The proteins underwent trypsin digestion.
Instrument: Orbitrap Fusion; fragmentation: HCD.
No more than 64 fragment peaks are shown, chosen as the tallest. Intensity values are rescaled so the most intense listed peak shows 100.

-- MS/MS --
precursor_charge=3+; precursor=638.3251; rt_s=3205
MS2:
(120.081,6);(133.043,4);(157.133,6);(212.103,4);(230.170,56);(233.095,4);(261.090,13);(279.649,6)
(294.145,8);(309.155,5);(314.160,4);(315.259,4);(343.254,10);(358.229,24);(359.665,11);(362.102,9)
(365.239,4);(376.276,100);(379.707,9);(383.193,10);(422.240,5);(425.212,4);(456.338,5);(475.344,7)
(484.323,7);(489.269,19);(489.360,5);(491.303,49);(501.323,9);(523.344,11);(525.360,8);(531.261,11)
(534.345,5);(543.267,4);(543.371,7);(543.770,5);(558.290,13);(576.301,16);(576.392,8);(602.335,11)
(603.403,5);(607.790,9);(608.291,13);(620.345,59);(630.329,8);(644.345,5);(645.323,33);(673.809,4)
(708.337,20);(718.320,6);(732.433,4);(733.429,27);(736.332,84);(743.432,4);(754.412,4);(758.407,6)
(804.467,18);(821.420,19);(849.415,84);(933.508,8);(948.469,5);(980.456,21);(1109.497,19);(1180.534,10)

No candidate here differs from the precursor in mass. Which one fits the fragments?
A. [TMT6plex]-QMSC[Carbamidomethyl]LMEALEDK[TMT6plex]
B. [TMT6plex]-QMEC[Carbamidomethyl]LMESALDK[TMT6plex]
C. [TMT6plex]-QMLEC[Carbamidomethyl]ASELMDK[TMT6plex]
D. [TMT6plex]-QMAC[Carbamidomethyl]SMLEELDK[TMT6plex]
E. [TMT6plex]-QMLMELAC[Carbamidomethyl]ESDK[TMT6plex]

The answer is [TMT6plex]-QMSC[Carbamidomethyl]LMEALEDK[TMT6plex], option A. Count the b and y ions that match: 14 for A, 4 for B, 4 for C, 6 for D and 4 for E.

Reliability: confident
Fragment ions:
376.28	y1
491.30	y2
620.35	y3
733.43	y4
804.47	y5
933.51	y6
358.23	b1
489.27	b2
576.30	b3
736.33	b4
849.42	b5
980.46	b6
1109.50	b7
1180.53	b8
602.34	y3-H2O
558.29	b3-H2O
718.32	b4-H2O
708.34	a4
821.42	a5
233.10	int. ME-CO
261.09	int. ME
133.04	imm(C(cam))
230.17	intact tag